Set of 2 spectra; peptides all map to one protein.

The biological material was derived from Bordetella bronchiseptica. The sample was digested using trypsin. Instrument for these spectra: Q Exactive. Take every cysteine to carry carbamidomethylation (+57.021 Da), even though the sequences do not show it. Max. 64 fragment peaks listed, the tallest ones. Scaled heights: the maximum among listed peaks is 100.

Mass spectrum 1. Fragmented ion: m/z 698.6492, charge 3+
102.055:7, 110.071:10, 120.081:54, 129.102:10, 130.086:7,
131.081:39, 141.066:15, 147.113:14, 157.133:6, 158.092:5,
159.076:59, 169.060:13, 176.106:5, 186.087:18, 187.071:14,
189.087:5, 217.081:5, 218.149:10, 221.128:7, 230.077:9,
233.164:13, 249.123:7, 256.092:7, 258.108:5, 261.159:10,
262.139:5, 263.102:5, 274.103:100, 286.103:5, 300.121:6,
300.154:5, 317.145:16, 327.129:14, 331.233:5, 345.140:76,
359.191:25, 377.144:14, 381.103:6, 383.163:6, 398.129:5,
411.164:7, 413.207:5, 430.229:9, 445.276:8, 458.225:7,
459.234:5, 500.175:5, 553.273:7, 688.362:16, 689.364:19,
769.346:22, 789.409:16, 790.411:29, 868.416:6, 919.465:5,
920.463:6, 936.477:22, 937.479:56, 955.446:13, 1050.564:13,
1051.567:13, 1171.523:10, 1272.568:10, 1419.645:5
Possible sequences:
1) ANNDFLFTSESVSEGHPDK | 99%
Explained peaks:
y1+: 147.11
y2+: 262.14
y3+: 359.19
y5+: 553.27
y7+: 769.35
y8+: 868.42
y9+: 955.45
y11+: 1171.52
y12+: 1272.57
y13+: 1419.65
b2+: 186.09
y1-H2O+: 129.10
y1-NH3+: 130.09
b2-NH3+: 169.06
b4-NH3+: 398.13
a2+: 158.09
internal NDF: 377.14
internal SEGH: 411.16
E immonium: 102.06
H immonium: 110.07
F immonium: 120.08
Another precursor seems to contribute: SADAIFTGGENLAK [z=2] - b2+ 159.08, y2+ 218.15, b3+ 274.10, y3+ 331.23, b4+ 345.14, y4+ 445.28, b5+ 458.23, y7+ 688.36, y8+ 789.41, y9+ 936.48

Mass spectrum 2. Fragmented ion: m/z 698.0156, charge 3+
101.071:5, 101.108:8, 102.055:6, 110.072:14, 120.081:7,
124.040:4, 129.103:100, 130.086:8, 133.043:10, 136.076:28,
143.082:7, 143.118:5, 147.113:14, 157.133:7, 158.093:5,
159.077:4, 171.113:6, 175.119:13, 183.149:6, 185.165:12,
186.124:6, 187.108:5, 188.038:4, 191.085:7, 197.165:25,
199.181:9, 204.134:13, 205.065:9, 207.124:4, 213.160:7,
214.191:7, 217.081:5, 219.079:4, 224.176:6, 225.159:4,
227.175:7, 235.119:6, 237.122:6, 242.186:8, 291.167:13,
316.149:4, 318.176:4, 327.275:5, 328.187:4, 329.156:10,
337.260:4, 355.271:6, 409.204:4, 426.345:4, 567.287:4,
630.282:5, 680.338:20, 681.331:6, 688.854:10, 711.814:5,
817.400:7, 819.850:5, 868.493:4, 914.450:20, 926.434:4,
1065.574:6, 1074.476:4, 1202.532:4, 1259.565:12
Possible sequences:
1) KIIVDTYGGACPHGGGAFSGK | 99%
Explained peaks:
y1+: 147.11
y2+: 204.13
y3+: 291.17
y8+: 680.34
y9+: 817.40
y9++: 409.20
y10+: 914.45
y11+: 1074.48
y13+: 1202.53
y14+: 1259.57
y14++: 630.28
y15++: 711.81
y17++: 819.85
b2+: 242.19
b3+: 355.27
y1-H2O+: 129.10
y1-NH3+: 130.09
y2-H2O+: 186.12
y2-NH3+: 187.11
b2-H2O+: 224.18
b2-NH3+: 225.16
b3-H2O+: 337.26
a1+: 101.11
a2+: 214.19
a3+: 327.28
internal IV-CO: 185.17
internal II-CO: 199.18
internal PH-CO: 207.12
internal IV: 213.16
internal DT: 217.08
internal II: 227.18
internal PH: 235.12
internal VDT: 316.15
internal IVD: 328.19
H immonium: 110.07
F immonium: 120.08
C(cam) immonium: 133.04
Y immonium: 136.08

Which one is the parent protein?
S-adenosylmethionine synthase (metK, Q7WQX8).

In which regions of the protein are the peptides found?
ANNDFLFTSESVSEGHPDK (2-20), KIIVDTYGGACPHGGGAFSGK (250-270).

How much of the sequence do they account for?
They account for 40 of the protein's 387 residues (10%).